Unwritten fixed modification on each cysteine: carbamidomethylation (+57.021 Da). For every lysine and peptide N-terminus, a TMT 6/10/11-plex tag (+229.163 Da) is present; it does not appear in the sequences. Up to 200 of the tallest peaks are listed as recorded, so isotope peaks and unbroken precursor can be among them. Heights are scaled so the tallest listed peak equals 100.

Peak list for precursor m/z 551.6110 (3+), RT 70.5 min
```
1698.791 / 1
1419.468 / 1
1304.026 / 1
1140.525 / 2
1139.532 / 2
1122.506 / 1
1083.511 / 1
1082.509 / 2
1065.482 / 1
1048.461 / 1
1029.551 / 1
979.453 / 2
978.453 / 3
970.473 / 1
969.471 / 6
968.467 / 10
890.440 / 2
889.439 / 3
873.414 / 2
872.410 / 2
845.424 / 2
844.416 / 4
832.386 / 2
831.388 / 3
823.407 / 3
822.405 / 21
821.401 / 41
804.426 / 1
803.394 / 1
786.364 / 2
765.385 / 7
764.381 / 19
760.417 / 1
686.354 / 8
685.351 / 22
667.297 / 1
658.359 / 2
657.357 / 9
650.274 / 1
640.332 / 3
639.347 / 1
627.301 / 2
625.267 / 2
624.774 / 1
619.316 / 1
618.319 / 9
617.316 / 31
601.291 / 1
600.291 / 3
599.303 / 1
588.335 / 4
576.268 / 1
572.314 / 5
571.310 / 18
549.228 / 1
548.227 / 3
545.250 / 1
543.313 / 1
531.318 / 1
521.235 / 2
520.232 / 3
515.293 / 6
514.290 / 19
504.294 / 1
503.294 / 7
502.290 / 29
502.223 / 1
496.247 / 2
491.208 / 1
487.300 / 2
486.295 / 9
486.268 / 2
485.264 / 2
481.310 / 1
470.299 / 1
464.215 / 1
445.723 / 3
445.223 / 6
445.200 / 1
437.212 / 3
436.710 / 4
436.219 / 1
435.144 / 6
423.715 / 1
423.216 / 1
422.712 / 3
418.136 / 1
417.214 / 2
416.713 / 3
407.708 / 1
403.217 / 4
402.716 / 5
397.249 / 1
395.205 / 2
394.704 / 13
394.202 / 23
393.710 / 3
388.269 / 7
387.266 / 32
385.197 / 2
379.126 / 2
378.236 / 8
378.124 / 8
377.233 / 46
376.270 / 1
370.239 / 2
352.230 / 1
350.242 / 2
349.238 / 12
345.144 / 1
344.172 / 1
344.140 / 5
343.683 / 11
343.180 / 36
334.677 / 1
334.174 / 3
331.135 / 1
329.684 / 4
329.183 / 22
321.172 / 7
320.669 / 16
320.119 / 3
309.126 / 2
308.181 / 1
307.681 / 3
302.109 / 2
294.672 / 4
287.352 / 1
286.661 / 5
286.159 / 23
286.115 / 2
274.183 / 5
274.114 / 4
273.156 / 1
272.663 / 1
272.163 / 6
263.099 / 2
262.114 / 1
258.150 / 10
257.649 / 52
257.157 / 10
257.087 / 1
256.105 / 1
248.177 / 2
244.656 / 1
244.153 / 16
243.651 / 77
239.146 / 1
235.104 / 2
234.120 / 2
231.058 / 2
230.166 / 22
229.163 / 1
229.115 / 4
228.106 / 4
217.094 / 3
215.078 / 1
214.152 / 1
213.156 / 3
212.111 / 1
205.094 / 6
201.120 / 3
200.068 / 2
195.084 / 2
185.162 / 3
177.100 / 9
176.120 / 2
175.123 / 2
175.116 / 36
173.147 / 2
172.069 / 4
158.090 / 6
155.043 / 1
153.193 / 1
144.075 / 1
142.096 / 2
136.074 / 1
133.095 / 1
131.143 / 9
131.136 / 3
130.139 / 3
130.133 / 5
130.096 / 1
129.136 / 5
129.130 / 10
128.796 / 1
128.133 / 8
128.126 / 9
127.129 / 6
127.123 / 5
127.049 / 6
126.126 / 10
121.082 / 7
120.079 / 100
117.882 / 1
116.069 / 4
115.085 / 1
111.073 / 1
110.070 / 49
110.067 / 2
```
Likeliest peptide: FHGNFGFDDLVR - very high, 99%
Mods: only the fixed ones | Error: -12.0 ppm | Matched intensity: 74% | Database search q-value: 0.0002 | Protein match: HCLS1-associated protein X-1 (Hax1, O35387) | Protein positions: 76-87 | Organism: Mus musculus | Order not fixed by the main ion series: none
Peak identities: [(120.079, "imm. F"), (257.649, "b2^2+"), (110.070, "imm. H"), (377.233, "b1"), (821.401, "y7"), (175.116, "y1"), (343.180, "b4^2+"), (387.266, "y3"), (617.316, "y5"), (502.290, "y4"), (286.159, "b3^2+"), (230.166, "intact tag"), (685.351, "b4"), (822.405, "y7 13C"), (514.290, "b2"), (764.381, "y6"), (571.310, "b3"), (349.238, "a1"), (343.683, "b4^2+ 13C"), (968.467, "y8"), (129.130, "tag reporter"), (126.126, "tag reporter"), (257.157, "y2-NH3"), (258.150, "b2^2+ 13C"), (618.319, "y5 13C"), (128.126, "tag reporter"), (131.143, "tag reporter"), (177.100, "int FG-CO"), (657.357, "a4"), (486.295, "a2"), (686.354, "b4 13C"), (128.133, "tag reporter"), (378.236, "b1 13C"), (378.124, "int FDD"), (388.269, "y3 13C"), (765.385, "y6 13C"), (121.082, "imm. F 13C"), (503.294, "y4 13C"), (205.094, "int FG"), (445.223, "b6^2+"), (435.144, "int GFDD"), (969.471, "y8 13C"), (158.090, "y1-NH3"), (127.129, "tag reporter"), (515.293, "b2 13C"), (130.133, "tag reporter"), (286.661, "b3^2+ 13C"), (344.140, "int DDL"), (127.123, "tag reporter"), (274.183, "y2"), (572.314, "b3 13C"), (129.136, "tag reporter"), (436.710, "b6-NH3^2+"), (229.115, "int DL"), (172.069, "int GN"), (131.136, "tag reporter"), (445.723, "b6^2+ 13C"), (320.119, "int GFD"), (185.162, "int LV-CO"), (130.139, "tag reporter"), (889.439, "b6"), (823.407, "y7 13C2"), (334.174, "b4-H2O^2+"), (213.156, "int LV"), (416.713, "b5^2+"), (201.120, "int DL-CO"), (437.212, "b6-NH3^2+ 13C"), (600.291, "y5-NH3"), (231.058, "int DD"), (309.126, "int HGN"), (263.099, "int FD"), (1139.532, "y10"), (234.120, "int NF-CO"), (370.239, "y3-NH3"), (872.410, "b6-NH3"), (658.359, "a4 13C"), (625.267, "b9-NH3^2+"), (890.440, "b6 13C"), (176.120, "y1 13C"), (417.214, "b5^2+ 13C"), (195.084, "int HG"), (379.126, "int FDD 13C"), (350.242, "a1 13C"), (485.264, "y4-NH3"), (487.300, "a2 13C"), (873.414, "b6-NH3 13C"), (1082.509, "y9"), (235.104, "int FD-CO"), (111.073, "imm. H 13C"), (1083.511, "y9 13C"), (491.208, "int FDDL"), (1122.506, "y10-NH3"), (407.708, "b5-H2O^2+"), (1065.482, "y9-NH3"), (262.114, "int NF"), (599.303, "y5-H2O"), (543.313, "a3"), (144.075, "int GN-CO"), (601.291, "y5-NH3 13C"), (504.294, "y4 13C2"), (576.268, "b8^2+"), (803.394, "y7-H2O"), (436.219, "b6-H2O^2+"), (334.677, "b4-H2O^2+ 13C"), (970.473, "y8 13C2"), (345.144, "int DDL 13C"), (624.774, "b9-H2O^2+")]

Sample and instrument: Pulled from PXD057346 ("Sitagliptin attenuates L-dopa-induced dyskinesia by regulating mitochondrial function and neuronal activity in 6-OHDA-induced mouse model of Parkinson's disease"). The sample was sourced from Mus musculus. Experimental condition: run type: fraction series; material: striatum; mixed conditions: vehicle + L-dopa and sitagliptin + L-dopa; fraction: fraction 09. Peptides were generated by digestion with trypsin. These are HCD spectra acquired on Orbitrap Exploris 240.